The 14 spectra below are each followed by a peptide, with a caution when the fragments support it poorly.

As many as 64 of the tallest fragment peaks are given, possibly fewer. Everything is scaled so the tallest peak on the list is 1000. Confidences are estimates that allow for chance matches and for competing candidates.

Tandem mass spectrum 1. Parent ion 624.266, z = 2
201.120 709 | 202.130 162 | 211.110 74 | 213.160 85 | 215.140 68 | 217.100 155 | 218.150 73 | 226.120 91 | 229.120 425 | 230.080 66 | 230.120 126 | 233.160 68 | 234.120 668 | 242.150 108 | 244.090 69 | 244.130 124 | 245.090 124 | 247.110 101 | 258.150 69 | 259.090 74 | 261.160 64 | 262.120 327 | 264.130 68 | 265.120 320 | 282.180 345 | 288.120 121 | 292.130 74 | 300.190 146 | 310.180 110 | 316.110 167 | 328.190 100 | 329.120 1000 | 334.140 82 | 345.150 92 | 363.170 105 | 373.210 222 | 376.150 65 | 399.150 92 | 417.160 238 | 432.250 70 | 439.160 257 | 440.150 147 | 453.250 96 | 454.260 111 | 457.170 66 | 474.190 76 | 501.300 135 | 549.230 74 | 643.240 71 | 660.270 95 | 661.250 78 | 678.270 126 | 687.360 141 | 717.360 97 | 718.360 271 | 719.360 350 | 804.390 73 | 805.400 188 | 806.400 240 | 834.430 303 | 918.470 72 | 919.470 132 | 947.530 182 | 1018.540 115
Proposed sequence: NFTGEEIQYM[Oxidation]
Assignment confidence: very strong
Competing matches: nothing close
Cleavages seen: 6 of 9
Annotated peaks: 234.120 [a2] | 245.090 [b2-17] | 262.120 [b2] | 265.120 [y2-64] | 288.120 [TGE internal] | 329.120 [y2] | 345.150 [b3-18] | 363.170 [b3] | 417.160 [TGEE internal] | 440.150 [y3-17] | 457.170 [y3] | 549.230 [b5] | 660.270 [b6-18] | 661.250 [b6-17] | 678.270 [b6]

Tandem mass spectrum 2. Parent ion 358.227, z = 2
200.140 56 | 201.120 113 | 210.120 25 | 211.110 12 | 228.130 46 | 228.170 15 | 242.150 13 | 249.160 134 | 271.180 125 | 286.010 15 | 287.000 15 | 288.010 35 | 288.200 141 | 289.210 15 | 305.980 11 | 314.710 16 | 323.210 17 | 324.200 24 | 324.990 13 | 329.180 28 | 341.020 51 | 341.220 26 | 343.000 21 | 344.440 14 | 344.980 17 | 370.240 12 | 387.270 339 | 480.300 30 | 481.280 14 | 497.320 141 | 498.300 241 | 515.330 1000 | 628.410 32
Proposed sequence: SIAGVLR
Assignment confidence: strong
Competing matches: nothing close
Cleavages seen: 4 of 6
Annotated peaks: 201.120 [b2] | 242.150 [IAG internal] | 271.180 [y2-17] | 288.200 [y2] | 314.710 [y6^2] | 329.180 [b4] | 370.240 [y3-17] | 387.270 [y3] | 498.300 [y5-17] | 515.330 [y5] | 628.410 [y6]

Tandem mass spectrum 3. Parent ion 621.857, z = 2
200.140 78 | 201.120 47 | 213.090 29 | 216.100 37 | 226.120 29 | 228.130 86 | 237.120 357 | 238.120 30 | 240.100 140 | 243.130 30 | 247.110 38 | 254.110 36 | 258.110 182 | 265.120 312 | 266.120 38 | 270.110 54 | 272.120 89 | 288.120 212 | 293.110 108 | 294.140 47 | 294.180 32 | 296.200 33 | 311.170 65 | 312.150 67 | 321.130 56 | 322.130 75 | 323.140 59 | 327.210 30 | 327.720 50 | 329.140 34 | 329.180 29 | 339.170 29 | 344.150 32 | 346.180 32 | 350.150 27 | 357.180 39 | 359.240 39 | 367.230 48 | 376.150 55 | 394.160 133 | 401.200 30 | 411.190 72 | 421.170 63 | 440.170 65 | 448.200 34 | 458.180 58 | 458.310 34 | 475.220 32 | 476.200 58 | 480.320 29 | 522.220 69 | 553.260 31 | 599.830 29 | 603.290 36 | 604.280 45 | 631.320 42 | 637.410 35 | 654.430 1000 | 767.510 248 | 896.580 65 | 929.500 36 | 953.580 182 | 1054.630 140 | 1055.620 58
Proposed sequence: STTGEIPVVAIR
Assignment confidence: very strong
Competing matches: nothing close
Cleavages seen: 6 of 11
Annotated peaks: 270.110 [TGE-18 internal] | 288.120 [TGE internal] | 296.200 [PVV internal] | 327.720 [y6^2] | 359.240 [y3] | 458.310 [y4] | 476.200 [b5] | 480.320 [PVVAI internal] | 637.410 [y6-17] | 654.430 [y6] | 767.510 [y7] | 953.580 [y9] | 1054.630 [y10]

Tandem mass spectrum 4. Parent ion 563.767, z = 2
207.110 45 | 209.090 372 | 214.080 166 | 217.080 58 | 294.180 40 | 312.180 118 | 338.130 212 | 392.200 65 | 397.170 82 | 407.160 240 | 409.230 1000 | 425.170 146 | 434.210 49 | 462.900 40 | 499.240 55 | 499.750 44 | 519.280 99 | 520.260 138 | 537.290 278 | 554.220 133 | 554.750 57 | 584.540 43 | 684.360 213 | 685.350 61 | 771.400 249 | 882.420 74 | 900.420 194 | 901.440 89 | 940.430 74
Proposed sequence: EPESFQPHR
Assignment confidence: very strong
Competing matches: nothing close
Cleavages seen: 7 of 8
Annotated peaks: 209.090 [b2-18] | 217.080 [ES internal] | 312.180 [y2] | 338.130 [b3-18] | 392.200 [y3-17] | 409.230 [y3] | 425.170 [b4-18] | 499.240 [y8^2] | 519.280 [y4-18] | 520.260 [y4-17] | 537.290 [y4] | 684.360 [y5] | 771.400 [y6] | 882.420 [y7-18] | 900.420 [y7]

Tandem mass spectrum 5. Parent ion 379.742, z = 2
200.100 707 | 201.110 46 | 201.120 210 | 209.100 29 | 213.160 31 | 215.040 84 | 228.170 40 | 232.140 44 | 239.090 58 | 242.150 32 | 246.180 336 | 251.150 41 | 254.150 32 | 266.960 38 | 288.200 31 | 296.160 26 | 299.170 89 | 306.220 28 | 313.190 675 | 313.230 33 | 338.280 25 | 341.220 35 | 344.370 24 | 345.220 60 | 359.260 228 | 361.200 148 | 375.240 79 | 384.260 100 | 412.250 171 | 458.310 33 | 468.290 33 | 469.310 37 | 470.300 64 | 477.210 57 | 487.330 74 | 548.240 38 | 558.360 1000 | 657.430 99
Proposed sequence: TVAQLVK
Assignment confidence: very strong
Competing matches: nothing close
Cleavages seen: 5 of 6
Annotated peaks: 201.120 [b2] | 213.160 [LV internal] | 228.170 [y2-18] | 242.150 [QL internal] | 246.180 [y2] | 254.150 [b3-18] | 299.170 [VAQ internal] | 341.220 [QLV internal] | 359.260 [y3] | 469.310 [y4-18] | 470.300 [y4-17] | 487.330 [y4] | 558.360 [y5] | 657.430 [y6]

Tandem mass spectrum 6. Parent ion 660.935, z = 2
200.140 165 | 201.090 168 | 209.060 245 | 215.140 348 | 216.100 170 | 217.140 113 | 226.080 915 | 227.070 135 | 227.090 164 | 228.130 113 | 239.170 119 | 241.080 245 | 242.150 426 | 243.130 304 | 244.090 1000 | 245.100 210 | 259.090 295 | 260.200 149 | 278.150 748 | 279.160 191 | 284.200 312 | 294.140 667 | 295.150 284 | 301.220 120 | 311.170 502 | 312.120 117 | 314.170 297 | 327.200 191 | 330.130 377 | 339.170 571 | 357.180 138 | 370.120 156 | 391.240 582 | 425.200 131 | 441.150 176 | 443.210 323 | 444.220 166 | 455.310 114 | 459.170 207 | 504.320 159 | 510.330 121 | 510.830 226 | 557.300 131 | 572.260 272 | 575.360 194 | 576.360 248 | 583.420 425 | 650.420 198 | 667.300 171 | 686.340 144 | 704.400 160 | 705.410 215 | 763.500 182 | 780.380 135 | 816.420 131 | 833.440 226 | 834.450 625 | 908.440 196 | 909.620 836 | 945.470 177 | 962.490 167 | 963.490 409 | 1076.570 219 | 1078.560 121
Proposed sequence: unassigned

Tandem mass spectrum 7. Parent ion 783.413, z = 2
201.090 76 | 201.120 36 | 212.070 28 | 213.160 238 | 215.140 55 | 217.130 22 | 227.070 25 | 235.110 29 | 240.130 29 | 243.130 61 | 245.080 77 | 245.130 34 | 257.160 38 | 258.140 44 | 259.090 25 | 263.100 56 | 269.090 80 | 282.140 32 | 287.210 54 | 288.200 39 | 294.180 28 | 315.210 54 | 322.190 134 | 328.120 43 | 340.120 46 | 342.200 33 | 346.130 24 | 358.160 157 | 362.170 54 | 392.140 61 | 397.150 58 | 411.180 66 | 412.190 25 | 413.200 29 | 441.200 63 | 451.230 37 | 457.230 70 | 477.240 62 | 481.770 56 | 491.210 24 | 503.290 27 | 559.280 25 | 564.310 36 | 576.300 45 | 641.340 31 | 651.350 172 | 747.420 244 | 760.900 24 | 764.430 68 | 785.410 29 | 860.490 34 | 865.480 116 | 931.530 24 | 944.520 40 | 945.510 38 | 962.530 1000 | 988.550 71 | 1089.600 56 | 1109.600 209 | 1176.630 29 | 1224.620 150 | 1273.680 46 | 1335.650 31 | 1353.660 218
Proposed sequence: VLEDFPTISLEFR
Assignment confidence: very strong
Competing matches: nothing close
Cleavages seen: 10 of 12
Annotated peaks: 213.160 [b2] | 215.140 [TI internal] | 245.130 [FP internal] | 322.190 [y2] | 342.200 [b3] | 358.160 [LED internal] | 451.230 [y3] | 457.230 [b4] | 481.770 [y8^2] | 564.310 [y4] | 651.350 [y5] | 764.430 [y6] | 865.480 [y7] | 944.520 [y8-18] | 945.510 [y8-17] | 962.530 [y8] | 1109.600 [y9] | 1224.620 [y10] | 1335.650 [y11-18] | 1353.660 [y11]

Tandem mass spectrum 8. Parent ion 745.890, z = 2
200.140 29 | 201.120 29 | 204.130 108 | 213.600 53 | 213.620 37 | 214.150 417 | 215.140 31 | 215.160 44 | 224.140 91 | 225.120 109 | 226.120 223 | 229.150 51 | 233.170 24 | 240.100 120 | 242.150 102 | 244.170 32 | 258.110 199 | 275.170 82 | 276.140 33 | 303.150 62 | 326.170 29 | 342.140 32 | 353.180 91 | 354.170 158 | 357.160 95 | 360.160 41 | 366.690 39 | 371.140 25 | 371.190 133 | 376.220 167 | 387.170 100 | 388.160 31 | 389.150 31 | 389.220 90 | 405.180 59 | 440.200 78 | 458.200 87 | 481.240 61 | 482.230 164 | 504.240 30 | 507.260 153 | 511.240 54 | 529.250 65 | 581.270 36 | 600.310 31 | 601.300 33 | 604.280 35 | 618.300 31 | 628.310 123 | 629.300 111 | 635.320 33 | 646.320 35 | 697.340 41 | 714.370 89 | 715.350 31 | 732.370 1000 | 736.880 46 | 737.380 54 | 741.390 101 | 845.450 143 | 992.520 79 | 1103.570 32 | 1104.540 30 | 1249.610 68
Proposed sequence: QIEQFIPQMTAGK
Assignment confidence: very strong
Competing matches: nothing close
Cleavages seen: 9 of 12
Annotated peaks: 224.140 [b2-18] | 225.120 [b2-17] | 226.120 [PQ internal] | 240.100 [EQ-18 internal] | 242.150 [b2] | 258.110 [EQ internal] | 275.170 [y3] | 353.180 [b3-18] | 354.170 [b3-17] | 357.160 [PQM internal] | 366.690 [y7^2] | 371.190 [b3] | 376.220 [y4] | 389.220 [QFI internal] | 405.180 [EQF internal] | 481.240 [b4-18] | 482.230 [b4-17] | 507.260 [y5] | 618.300 [y6-17] | 628.310 [b5-18] | 629.300 [b5-17] | 635.320 [y6] | 646.320 [b5] | 714.370 [y7-18] | 715.350 [y7-17] | 732.370 [y7] | 736.880 [precursor-18^2] | 737.380 [precursor-17^2] | 741.390 [b6-18] | 845.450 [y8] | 992.520 [y9] | 1103.570 [y10-17] | 1249.610 [y11]

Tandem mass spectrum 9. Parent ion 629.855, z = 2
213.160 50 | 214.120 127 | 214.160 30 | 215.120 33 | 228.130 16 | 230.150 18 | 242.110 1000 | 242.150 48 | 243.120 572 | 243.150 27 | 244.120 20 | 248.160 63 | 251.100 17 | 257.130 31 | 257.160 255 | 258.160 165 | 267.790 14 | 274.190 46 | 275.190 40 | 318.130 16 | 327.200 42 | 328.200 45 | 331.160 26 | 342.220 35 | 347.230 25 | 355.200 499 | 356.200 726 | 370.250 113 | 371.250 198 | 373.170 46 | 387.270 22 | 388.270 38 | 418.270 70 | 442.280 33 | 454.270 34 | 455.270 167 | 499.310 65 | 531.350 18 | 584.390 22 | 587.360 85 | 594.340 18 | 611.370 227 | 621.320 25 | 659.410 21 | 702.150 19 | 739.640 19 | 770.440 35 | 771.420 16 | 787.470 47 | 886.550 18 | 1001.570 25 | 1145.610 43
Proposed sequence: LGSDVQQIAVTK
Assignment confidence: strong
Competing matches: nothing close
Cleavages seen: 9 of 11
Annotated peaks: 230.150 [a3] | 248.160 [y2] | 347.230 [y3] | 373.170 [b4] | 418.270 [y4] | 531.350 [y5] | 659.410 [y6] | 770.440 [y7-17] | 787.470 [y7] | 886.550 [y8] | 1001.570 [y9] | 1145.610 [y11]

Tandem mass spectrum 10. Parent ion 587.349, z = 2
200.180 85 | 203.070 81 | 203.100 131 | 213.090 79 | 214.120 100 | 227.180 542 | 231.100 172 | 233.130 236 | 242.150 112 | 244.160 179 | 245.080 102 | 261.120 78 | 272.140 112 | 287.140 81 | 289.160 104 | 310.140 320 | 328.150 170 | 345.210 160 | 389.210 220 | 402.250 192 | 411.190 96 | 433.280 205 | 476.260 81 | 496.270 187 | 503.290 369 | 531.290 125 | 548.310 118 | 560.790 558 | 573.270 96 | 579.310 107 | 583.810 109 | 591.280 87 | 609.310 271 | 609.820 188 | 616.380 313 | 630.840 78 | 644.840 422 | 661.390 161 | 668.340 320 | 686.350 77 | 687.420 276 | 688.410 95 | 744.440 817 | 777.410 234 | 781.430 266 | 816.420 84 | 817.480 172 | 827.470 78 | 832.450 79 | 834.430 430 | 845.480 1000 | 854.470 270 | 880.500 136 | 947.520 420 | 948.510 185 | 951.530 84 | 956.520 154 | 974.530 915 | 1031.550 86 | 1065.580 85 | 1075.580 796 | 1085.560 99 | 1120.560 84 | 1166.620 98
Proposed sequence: LLLGPTYATPK
Assignment confidence: strong
Competing matches: nothing close
Cleavages seen: 6 of 10
Annotated peaks: 244.160 [y2] | 345.210 [y3] | 389.210 [y7^2] | 579.310 [y5] | 777.410 [y7] | 816.420 [y8-18] | 834.430 [y8] | 947.520 [y9]

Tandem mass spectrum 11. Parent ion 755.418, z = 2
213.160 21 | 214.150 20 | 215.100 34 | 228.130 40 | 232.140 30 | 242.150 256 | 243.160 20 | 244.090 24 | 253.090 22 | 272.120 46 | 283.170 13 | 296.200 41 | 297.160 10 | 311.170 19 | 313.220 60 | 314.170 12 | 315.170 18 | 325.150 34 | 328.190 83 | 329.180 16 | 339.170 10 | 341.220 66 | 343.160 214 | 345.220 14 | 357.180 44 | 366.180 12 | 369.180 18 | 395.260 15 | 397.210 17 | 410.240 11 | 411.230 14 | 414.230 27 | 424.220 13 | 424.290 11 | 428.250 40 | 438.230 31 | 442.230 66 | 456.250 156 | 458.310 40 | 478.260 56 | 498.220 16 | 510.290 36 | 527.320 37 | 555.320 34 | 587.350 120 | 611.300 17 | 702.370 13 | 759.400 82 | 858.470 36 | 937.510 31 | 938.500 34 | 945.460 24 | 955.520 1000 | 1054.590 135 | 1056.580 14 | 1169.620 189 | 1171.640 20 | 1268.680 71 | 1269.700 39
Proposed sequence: GAIVDVPVGDELLGR
Assignment confidence: very strong
Competing matches: nothing close
Cleavages seen: 11 of 14
Annotated peaks: 213.160 [IV internal] | 232.140 [y2] | 242.150 [b3] | 314.170 [VDV internal] | 341.220 [b4] | 345.220 [y3] | 369.180 [PVGD internal] | 428.250 [a5] | 438.230 [b5-18] | 456.250 [b5] | 458.310 [y4] | 478.260 [y9^2] | 498.220 [PVGDE internal] | 527.320 [a6] | 555.320 [b6] | 587.350 [y5] | 611.300 [PVGDEL internal] | 702.370 [y6] | 759.400 [y7] | 858.470 [y8] | 937.510 [y9-18] | 938.500 [y9-17] | 955.520 [y9] | 1054.590 [y10] | 1169.620 [y11] | 1268.680 [y12]

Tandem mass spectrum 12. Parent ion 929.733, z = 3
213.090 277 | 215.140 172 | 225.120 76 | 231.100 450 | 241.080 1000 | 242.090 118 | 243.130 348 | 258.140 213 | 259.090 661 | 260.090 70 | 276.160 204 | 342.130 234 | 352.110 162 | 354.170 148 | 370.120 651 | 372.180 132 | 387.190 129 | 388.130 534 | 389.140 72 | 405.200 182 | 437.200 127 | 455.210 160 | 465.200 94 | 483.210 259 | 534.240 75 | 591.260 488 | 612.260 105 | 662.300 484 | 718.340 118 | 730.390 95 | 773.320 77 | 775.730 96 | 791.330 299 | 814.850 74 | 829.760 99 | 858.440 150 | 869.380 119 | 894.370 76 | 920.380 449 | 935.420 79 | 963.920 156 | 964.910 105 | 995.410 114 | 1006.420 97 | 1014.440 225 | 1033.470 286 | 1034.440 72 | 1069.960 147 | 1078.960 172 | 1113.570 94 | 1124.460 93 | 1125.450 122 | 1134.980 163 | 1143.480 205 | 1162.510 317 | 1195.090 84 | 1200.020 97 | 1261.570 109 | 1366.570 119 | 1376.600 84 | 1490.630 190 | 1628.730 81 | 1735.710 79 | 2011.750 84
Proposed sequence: EEELEETGNQHNDVEIEEAGEEEK at M+1
Assignment confidence: very strong
Competing matches: nothing close
Cleavages seen: 19 of 23
Annotated peaks: 231.100 [a2] | 241.080 [b2-18] | 258.140 [y2-18] | 259.090 [b2] | 276.160 [y2] | 370.120 [b3-18] | 387.190 [y3-18] | 388.130 [b3] | 405.200 [y3] | 483.210 [b4-18] | 534.240 [y4] | 591.260 [y5] | 612.260 [b5-18] | 662.300 [y6] | 773.320 [y7-18] | 791.330 [y7] | 869.380 [y15-18^2] | 920.380 [y8] | 935.420 [y16^2] | 963.920 [y17^2] | 1014.440 [y18^2] | 1033.470 [y9] | 1069.960 [y19-18^2] | 1078.960 [y19^2] | 1134.980 [y20-17^2] | 1143.480 [y20^2] | 1162.510 [y10] | 1200.020 [y21^2] | 1261.570 [y11] | 1376.600 [y12] | 1490.630 [y13] | 1735.710 [b15-18]

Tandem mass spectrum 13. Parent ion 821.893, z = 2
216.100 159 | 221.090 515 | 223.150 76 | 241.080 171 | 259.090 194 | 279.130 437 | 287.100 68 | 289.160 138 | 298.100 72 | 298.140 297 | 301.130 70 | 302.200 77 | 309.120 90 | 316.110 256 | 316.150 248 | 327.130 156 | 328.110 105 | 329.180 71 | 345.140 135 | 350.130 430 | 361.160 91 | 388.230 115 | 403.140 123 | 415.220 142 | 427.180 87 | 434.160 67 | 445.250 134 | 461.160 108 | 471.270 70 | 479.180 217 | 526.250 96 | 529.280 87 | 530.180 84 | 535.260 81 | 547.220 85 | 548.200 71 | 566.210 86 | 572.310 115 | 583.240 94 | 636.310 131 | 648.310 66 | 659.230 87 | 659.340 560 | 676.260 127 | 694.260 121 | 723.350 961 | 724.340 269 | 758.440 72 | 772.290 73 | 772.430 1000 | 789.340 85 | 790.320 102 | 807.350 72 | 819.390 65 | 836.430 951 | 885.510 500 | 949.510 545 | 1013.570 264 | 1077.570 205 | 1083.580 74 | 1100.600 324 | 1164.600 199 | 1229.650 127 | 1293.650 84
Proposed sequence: YGEESQIISTM[Oxidation]VNR
Assignment confidence: very strong
Competing matches: nothing close
Cleavages seen: 11 of 13
Annotated peaks: 221.090 [b2] | 241.080 [EE-18 internal] | 259.090 [EE internal] | 289.160 [y2] | 327.130 [ESQ-18 internal] | 329.180 [SQI internal] | 345.140 [ESQ internal] | 350.130 [b3] | 388.230 [y3] | 461.160 [b4-18] | 479.180 [b4] | 535.260 [y4] | 548.200 [b5-18] | 566.210 [b5] | 572.310 [y5-64] | 636.310 [y5] | 676.260 [b6-18] | 694.260 [b6] | 723.350 [y6] | 772.430 [y7-64] | 789.340 [b7-18] | 790.320 [b7-17] | 807.350 [b7] | 819.390 [y7-17] | 836.430 [y7] | 885.510 [y8-64] | 949.510 [y8] | 1013.570 [y9-64] | 1077.570 [y9] | 1100.600 [y10-64] | 1164.600 [y10] | 1229.650 [y11-64] | 1293.650 [y11]

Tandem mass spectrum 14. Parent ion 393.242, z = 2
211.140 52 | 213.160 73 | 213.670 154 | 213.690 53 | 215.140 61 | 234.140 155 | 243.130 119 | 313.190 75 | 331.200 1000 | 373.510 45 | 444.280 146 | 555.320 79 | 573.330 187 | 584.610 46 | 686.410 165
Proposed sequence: VLELAGLA
Assignment confidence: very strong
Competing matches: nothing close
Cleavages seen: 4 of 7
Annotated peaks: 213.160 [b2] | 313.190 [y4-18] | 331.200 [y4] | 444.280 [y5] | 555.320 [y6-18] | 573.330 [y6] | 686.410 [y7]

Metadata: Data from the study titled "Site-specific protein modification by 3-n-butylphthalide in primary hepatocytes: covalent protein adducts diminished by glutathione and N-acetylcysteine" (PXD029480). The sample comes from Rattus norvegicus. The study compares the hepatotoxicity of 3-n-butylphthalide and its major metabolites in primary human and rat hepatocytes, and maps covalent protein adducts formed by the reactive metabolite 3-OH-NBP. It also tests whether glutathione or N-acetylcysteine reduces these adducts. The single deposited run appears to be a control sample from rat hepatocytes. enzyme=trypsin. The instrument was Q Exactive HF-X.